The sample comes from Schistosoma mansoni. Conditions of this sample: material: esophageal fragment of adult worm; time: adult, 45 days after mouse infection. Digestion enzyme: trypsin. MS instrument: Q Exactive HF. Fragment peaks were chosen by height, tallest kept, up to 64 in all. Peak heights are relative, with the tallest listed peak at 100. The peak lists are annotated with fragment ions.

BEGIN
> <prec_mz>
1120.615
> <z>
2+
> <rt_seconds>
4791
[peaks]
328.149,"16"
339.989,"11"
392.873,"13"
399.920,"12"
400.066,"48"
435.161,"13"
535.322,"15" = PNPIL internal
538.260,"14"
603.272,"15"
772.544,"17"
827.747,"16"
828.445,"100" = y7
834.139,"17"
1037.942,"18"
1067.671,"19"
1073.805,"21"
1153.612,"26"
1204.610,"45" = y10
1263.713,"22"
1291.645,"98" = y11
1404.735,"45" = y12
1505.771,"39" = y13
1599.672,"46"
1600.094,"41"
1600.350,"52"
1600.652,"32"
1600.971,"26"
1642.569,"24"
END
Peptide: VTPNPILTLSYNVPNLIEDK
Posterior probability: 0.90
Modified residues: none
Calculated monoisotopic mass: 2239.2100 Da
Matched intensity: 40%
Backbone bonds with an ion: 5 of 19
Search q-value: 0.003
Neutral mass: 2239.215 Da
Order taken from the database: V1-L7, Y11-V13, P14-K20